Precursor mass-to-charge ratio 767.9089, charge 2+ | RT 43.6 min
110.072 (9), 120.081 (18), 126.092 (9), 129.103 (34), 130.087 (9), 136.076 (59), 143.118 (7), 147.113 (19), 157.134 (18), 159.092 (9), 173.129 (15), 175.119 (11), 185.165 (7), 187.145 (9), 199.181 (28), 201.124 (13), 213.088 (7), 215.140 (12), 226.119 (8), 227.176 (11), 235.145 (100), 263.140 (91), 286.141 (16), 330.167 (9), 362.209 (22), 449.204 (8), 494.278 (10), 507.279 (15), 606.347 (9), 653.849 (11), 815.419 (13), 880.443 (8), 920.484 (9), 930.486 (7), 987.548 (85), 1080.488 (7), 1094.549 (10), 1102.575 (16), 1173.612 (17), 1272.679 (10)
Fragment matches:
- 147.11: y_1 +K
- 507.28: y_5
- 606.35: y_6 +V
- 987.55: y_10
- 494.28: y_10^2+
- 1102.58: y_11 +D
- 1173.61: y_12 +A
- 1272.68: y_13 +V
- 263.14: b_2 +VY
- 362.21: b_3 +V
- 129.10: y_1-H2O
- 130.09: y_1-NH3
- 235.15: a_2
- 213.09: internal DP
- 286.14: internal VAD
- 449.20: internal YVAD
- 136.08: Imm-Y
Best match: VYVADPGNLVSSSVK
Confidence: high
Modified residues: none | Elemental formula: C68H111N17O23 | Monoisotopic mass: 1533.8039 Da | Mass error: -0.4 ppm | Backbone bonds with an ion: 7 of 14 | Observed mass: 1533.803 Da | Order not fixed by the main ion series: V1-Y2, P6-L9, S11-V14

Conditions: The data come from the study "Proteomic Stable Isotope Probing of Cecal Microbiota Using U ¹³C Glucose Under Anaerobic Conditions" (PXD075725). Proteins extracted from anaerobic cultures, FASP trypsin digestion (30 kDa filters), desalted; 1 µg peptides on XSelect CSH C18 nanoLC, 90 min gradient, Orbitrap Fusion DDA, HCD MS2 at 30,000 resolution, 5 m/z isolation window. Sample conditions: organism: mouse cecal microbiota; treatment: 100% U-13C glucose labelling; medium: deoxygenated M9 medium with 0.3 g/L sodium thioglycolate; setting: anaerobic incubation. Digestion was done with trypsin. The peptide ions were fragmented by HCD; the mass spectrometer was Orbitrap Fusion Lumos.